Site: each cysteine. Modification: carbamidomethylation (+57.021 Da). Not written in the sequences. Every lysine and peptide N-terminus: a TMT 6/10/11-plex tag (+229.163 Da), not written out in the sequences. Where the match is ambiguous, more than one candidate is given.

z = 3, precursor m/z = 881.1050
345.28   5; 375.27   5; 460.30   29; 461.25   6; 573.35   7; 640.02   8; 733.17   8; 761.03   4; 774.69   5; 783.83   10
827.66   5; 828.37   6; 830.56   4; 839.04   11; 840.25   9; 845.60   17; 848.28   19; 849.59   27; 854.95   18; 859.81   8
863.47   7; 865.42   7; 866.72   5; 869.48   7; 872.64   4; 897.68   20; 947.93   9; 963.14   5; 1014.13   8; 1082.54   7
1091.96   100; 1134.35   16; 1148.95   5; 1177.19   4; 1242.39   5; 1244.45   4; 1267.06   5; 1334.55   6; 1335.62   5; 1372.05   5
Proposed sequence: DDPGKGSYWTIDTCPDISR (firm, 99%)
Modifications: only the fixed ones
Elemental formula: C109[13C]8H179N27[15N]2O38S
Calculated mass: 2640.2896 Da
Precursor mass error: +1.4 ppm
Explained intensity: 55%
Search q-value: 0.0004
From protein: Forkhead box protein J2 (FOXJ2, Q9P0K8)
Organism: Homo sapiens
Residues the ladder does not order: P3-Y8, I11-D12, C14-D16, I17-R19
Assignments: 375.27 y3, 848.28 y7, 1091.96 y17++, 1148.95 y18++, 345.28 b1, 460.30 b2, 640.02 b8++, 733.17 b9++, 783.83 b10++, 897.68 b12++, 947.93 b13++, 1134.35 b16++, 1082.54 y17-H2O++, 461.25 b2 iso1

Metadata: The sample was sourced from Homo sapiens. Experimental condition: run type: fraction series; material: hiPSC-derived pancreatic endocrine cells and adult pancreatic islets (mixed in TMT pool); extract: basic pH reversed-phase peptide fraction. The peptides come from proteins digested with trypsin. MS/MS on Orbitrap Fusion, fragmentation by CID. Fragment masses are of low resolution, good to about 0.5 m/z.